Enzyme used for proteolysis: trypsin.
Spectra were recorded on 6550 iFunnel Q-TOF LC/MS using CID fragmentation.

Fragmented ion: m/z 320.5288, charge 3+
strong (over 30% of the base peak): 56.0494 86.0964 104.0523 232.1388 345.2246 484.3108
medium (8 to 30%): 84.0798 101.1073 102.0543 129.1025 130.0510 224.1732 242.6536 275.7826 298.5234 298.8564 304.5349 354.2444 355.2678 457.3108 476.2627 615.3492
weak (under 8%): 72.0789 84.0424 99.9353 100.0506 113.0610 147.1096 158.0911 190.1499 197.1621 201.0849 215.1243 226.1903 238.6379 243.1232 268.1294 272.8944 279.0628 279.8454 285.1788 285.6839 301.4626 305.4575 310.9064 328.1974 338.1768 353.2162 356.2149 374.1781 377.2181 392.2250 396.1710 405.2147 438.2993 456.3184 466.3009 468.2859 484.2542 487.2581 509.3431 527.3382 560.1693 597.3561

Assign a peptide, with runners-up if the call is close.
#1 KLLEMIGR [95%]

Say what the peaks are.
84.0798: immonium K-NH3, 86.0964: immonium L/I, 101.1073: a1, 102.0543: immonium E, 104.0523: immonium M, 158.0911: y1-NH3, 224.1732: b2-H2O, 232.1388: y2, 238.6379: y4 2+, 328.1974: y3-NH3, 345.2246: y3, 355.2678: b3, 356.2149: int(LLE), 456.3184: a4, 466.3009: b4-H2O, 476.2627: y4, 484.3108: b4, 487.2581: int(LLEM), 615.3492: b5

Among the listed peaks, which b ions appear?
b3, b4 and b5.

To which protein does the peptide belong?
26S proteasome non-ATPase regulatory subunit 4 homolog (L484_026664, W9T0R3, Morus notabilis), residues 123 to 130.

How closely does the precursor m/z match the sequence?
The expected m/z is 320.5284, making the error +1.2 ppm.